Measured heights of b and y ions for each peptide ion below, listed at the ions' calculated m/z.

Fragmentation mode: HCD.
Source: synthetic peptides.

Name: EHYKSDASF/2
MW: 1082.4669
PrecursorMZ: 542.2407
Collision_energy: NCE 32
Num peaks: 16
166.086 999 y(1)
253.118 673 y(2)
267.109 666 b(2)
380.667 49 b(6)++
416.185 35 b(7)++
430.172 284 b(3)
459.701 74 b(8)++
477.719 267 y(8)++
526.214 19 y(5)
558.267 45 b(4)
645.299 47 b(5)
654.309 203 y(6)
760.326 95 b(6)
817.373 519 y(7)
831.363 167 b(7)
918.395 164 b(8)

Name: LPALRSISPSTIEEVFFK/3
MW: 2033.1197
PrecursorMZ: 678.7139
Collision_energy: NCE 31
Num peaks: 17
147.113 654 y(1)
211.144 561 b(2)
294.181 299 y(2)
441.250 279 y(3)
511.803 135 b(10)++
562.327 141 b(11)++
598.814 242 y(10)++
638.398 183 b(6)
669.361 342 y(5)
798.403 638 y(6)
838.515 357 b(8)
876.980 173 y(15)++
911.487 452 y(7)
912.499 999 y(16)++
961.025 509 y(17)++
1012.535 358 y(8)
1099.567 206 y(9)

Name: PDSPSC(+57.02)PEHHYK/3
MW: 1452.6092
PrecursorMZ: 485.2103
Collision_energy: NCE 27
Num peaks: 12
147.113 129 y(1)
213.087 393 b(2)
300.119 250 b(3)
310.176 250 y(2)
405.698 299 y(6)++
447.235 105 y(3)
484.204 111 b(5)
485.714 496 y(7)++
577.756 703 y(9)++
621.272 999 y(10)++
678.786 771 y(11)++
810.389 516 y(6)

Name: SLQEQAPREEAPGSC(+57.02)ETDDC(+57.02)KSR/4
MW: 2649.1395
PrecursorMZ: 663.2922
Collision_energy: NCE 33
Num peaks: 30
175.119 238 y(1)
201.123 420 b(2)
262.151 190 y(2)
275.642 230 y(4)++
329.182 73 b(3)
390.246 81 y(3)
390.669 61 y(6)++
441.193 181 y(7)++
458.225 58 b(4)
471.191 52 y(12)+++
550.277 378 y(4)
585.729 202 y(9)++
629.245 68 y(10)++
657.756 162 y(11)++
665.304 536 y(5)
688.962 64 y(18)+++
706.282 999 y(12)++
731.648 79 y(19)+++
741.801 76 y(13)++
774.662 159 y(20)+++
780.331 459 y(6)
817.348 236 y(21)+++
881.378 627 y(7)
993.429 85 b(18)++
997.421 378 y(17)++
1010.421 346 y(8)
1032.939 76 y(18)++
1096.968 69 y(19)++
1170.451 181 y(9)
1314.505 156 y(11)

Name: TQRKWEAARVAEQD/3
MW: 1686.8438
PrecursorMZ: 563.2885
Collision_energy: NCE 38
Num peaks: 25
134.045 425 y(1)
230.114 84 b(2)
257.658 12 b(4)++
262.103 46 y(2)
350.698 172 b(5)++
386.215 110 b(3)
415.219 108 b(6)++
450.738 46 b(7)++
486.257 16 b(8)++
514.310 198 b(4)
564.307 244 b(9)++
613.841 103 b(10)++
649.360 257 b(11)++
700.389 495 b(5)
713.881 999 b(12)++
717.353 26 y(6)
729.876 24 y(12)++
777.910 92 b(13)++
788.390 46 y(7)
793.905 15 y(13)++
829.432 41 b(6)
859.427 101 y(8)
900.469 11 b(7)
988.469 57 y(9)
1174.549 11 y(10)

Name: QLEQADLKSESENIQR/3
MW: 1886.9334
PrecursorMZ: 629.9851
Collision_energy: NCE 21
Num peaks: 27
175.119 85 y(1)
242.150 274 b(2)
265.656 18 y(4)++
303.178 125 y(2)
330.177 20 y(5)++
371.193 130 b(3)
373.693 114 y(6)++
416.262 77 y(3)
481.731 86 y(8)++
499.251 23 b(4)
507.267 19 b(9)++
530.305 193 y(4)
545.778 286 y(9)++
571.788 43 b(10)++
602.320 693 y(10)++
615.304 18 b(11)++
659.347 104 y(5)
659.833 598 y(11)++
685.315 160 b(6)
695.352 985 y(12)++
746.379 347 y(6)
759.381 587 y(13)++
798.399 24 b(7)
823.903 999 y(14)++
875.422 49 y(7)
880.445 117 y(15)++
962.454 148 y(8)

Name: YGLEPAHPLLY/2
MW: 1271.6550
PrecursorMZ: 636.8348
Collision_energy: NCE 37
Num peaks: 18
182.081 544 y(1)
221.092 999 b(2)
295.165 429 y(2)
334.176 196 b(3)
384.687 36 b(7)++
463.219 76 b(4)
505.302 423 y(4)
560.271 38 b(5)
631.309 32 b(6)
642.361 137 y(5)
713.398 56 y(6)
768.367 132 b(7)
810.451 435 y(7)
865.420 46 b(8)
939.493 106 y(8)
978.504 70 b(9)
1052.578 29 y(9)
1109.599 130 y(10)

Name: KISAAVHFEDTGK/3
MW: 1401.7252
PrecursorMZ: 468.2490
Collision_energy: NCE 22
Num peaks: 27
147.113 35 y(1)
204.134 22 y(2)
242.186 47 b(2)
305.182 314 y(3)
348.664 13 y(6)++
354.214 175 b(7)++
400.255 6 b(4)
417.193 149 y(7)++
420.209 23 y(4)
427.748 37 b(8)++
466.727 28 y(8)++
471.293 24 b(5)
492.269 23 b(9)++
502.246 40 y(9)++
537.764 46 y(10)++
549.251 71 y(5)
549.783 403 b(10)++
570.361 95 b(6)
581.280 999 y(11)++
600.306 20 b(11)++
628.817 93 b(12)++
637.822 798 y(12)++
696.320 211 y(6)
707.420 26 b(7)
833.379 71 y(7)
932.447 11 y(8)
1003.484 7 y(9)

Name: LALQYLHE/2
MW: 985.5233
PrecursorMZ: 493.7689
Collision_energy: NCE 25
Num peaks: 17
148.060 38 y(1)
185.128 999 b(2)
285.119 331 y(2)
298.213 135 b(3)
345.166 34 y(5)++
398.203 135 y(3)
401.708 619 y(6)++
420.242 27 b(7)++
426.271 46 b(4)
437.227 40 y(7)++
561.267 350 y(4)
589.334 23 b(5)
689.325 271 y(5)
702.419 8 b(6)
802.409 542 y(6)
839.477 5 b(7)
873.446 254 y(7)

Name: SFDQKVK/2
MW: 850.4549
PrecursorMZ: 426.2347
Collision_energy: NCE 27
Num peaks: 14
147.113 154 y(1)
235.108 234 b(2)
246.181 59 y(2)
251.671 6 y(4)++
309.184 41 y(5)++
350.135 67 b(3)
374.276 63 y(3)
382.719 267 y(6)++
478.193 30 b(4)
502.335 165 y(4)
606.288 26 b(5)
617.362 999 y(5)
705.357 89 b(6)
764.430 65 y(6)

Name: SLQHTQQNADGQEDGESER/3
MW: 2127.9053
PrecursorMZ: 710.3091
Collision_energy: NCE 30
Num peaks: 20
175.119 236 y(1)
201.123 116 b(2)
304.162 107 y(2)
391.194 367 y(3)
469.228 181 b(8)++
504.746 246 b(9)++
562.260 125 b(10)++
567.289 143 b(5)
577.258 801 y(5)
692.285 999 y(6)
695.347 246 b(6)
719.321 146 b(13)++
821.327 962 y(7)
823.406 439 b(7)
937.449 255 b(8)
949.386 206 y(8)
1006.407 518 y(9)
1008.486 147 b(9)
1121.434 543 y(10)
1192.471 163 y(11)

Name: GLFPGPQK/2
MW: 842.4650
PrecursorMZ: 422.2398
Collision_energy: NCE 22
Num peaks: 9
147.113 57 y(1)
171.113 181 b(2)
263.653 114 y(5)++
318.181 151 b(3)
337.187 426 y(6)++
372.224 20 y(3)
429.246 69 y(4)
526.298 999 y(5)
673.367 298 y(6)

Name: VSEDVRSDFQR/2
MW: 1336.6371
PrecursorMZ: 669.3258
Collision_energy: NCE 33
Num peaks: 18
175.119 177 y(1)
187.108 62 b(2)
303.178 17 y(2)
404.707 21 y(6)++
431.177 45 b(4)
450.246 375 y(3)
454.241 999 y(7)++
511.754 106 y(8)++
530.246 5 b(5)
565.273 26 y(4)
576.276 17 y(9)++
619.792 34 y(10)++
652.305 134 y(5)
686.347 33 b(6)
773.379 5 b(7)
888.406 272 b(8)
1035.474 37 b(9)
1163.533 76 b(10)